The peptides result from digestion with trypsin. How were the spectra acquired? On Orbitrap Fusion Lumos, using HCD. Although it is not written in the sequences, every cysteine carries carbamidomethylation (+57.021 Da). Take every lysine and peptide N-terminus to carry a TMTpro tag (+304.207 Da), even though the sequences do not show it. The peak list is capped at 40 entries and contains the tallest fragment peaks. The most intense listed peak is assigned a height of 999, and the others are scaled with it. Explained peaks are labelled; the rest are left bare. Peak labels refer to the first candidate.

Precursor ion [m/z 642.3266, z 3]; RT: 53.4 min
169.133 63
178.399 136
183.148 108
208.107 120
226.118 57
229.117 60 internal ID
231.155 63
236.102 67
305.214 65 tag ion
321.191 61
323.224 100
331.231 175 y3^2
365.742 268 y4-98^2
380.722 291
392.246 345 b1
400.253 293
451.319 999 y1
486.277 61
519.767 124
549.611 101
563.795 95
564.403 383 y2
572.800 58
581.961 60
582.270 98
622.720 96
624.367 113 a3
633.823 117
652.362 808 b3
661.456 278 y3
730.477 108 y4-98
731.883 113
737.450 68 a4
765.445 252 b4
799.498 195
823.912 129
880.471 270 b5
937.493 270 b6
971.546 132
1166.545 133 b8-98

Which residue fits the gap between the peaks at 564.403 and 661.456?
Observed difference: 97.053. Matching residue: proline (P). Residue mass: 97.053.

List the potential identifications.
1) SPYIDGCS(+79.97)PIK, probability 99%

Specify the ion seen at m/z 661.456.
m/z 661.456 = y3; the last 3 residues (PIK), charge 1+.

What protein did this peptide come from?
Protein aurora borealis (BORA, Q6PGQ7), residues 318 to 328.

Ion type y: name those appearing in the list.
y1, y2 and y3.